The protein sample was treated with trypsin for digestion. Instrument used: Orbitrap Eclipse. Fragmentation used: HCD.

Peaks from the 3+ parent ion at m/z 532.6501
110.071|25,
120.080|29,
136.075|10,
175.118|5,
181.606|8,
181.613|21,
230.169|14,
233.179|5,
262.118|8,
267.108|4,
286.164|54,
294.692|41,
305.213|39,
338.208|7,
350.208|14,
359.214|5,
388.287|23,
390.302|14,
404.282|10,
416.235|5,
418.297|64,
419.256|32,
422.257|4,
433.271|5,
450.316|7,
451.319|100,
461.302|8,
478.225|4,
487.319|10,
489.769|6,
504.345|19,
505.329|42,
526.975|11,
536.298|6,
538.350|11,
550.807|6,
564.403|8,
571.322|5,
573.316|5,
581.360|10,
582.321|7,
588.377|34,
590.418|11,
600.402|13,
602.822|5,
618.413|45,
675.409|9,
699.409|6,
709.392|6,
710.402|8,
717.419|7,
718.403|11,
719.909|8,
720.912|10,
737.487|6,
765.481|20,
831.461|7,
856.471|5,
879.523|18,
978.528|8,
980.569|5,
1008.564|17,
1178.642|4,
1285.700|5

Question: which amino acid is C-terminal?
Lysine, symbol K.

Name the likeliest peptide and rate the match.
(+304.21)-ISIFNEHK(+304.21) (99%)

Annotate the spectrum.
y(1) = 451.319 | y(2) = 588.377 | y(2)++ = 294.692 | y(3) = 717.419 | y(3)++ = 359.214 | y(4) = 831.461 | y(4)++ = 416.235 | y(5) = 978.528 | y(5)++ = 489.769 | y(7) = 1178.642 | b(1) = 418.297 | b(2) = 505.329 | b(3) = 618.413 | b(4) = 765.481 | b(5) = 879.523 | b(6) = 1008.564 | b(7)++ = 573.316 | y(3)-H2O = 699.409 | y(3)-H2O++ = 350.208 | b(2)-H2O = 487.319 | b(3)-H2O = 600.402 | a(1) = 390.302 | a(3) = 590.418 | a(4) = 737.487 | a(6) = 980.569 | parent-NH3+++ = 526.975 | internal-FN = 262.118 | internal-EH = 267.108 | Imm-H = 110.071 | Imm-F = 120.080 | intact tag = 305.213

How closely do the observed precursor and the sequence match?
Taking 532.6516 as the calculated m/z, the error equals -2.7 ppm.

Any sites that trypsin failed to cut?
Missed sites: 0.